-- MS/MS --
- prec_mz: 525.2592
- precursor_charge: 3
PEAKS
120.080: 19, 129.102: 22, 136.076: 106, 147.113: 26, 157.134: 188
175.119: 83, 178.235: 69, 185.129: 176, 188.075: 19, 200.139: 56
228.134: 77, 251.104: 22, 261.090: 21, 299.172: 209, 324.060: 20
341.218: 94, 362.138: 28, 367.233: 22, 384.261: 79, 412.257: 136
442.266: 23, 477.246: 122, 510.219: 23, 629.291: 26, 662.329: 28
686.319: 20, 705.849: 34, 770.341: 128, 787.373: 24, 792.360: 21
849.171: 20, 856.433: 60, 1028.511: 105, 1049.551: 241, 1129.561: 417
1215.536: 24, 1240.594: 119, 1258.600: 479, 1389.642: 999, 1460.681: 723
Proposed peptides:
  LAMETLQPEDRDR | secure, 99%
PTMs: none | Chemical formula: C64H108N20O24S | Precursor error: -0.5 ppm | Share of listed intensity explained: 69% | Cleavages seen: 7 of 12 | Taxon: Trichoplusia ni
Identified fragments:
1389.642  y11+
1460.681  y12+
1258.600  y10+
1129.561  y9+
157.134  a2+
185.129  b2+
770.341  y6-NH3+
1240.594  y10-H2O+
1028.511  y8+
175.119  y1+
362.138  internal-MET
787.373  y6+
261.090  internal-ME
686.319  y11-H2O++

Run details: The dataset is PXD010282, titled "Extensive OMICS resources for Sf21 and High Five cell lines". Organisms in this study: Spodoptera frugiperda and Trichoplusia ni. Sample details: strain: High Five; material: cells; extract: tryptic peptides, high pH reversed-phase prefractionated; method: MaxQuant Andromeda peak list, HCD FTMS. Digestion enzyme: trypsin. Processing: isotope clusters collapsed and converted to charge 1; other peaks left as measured.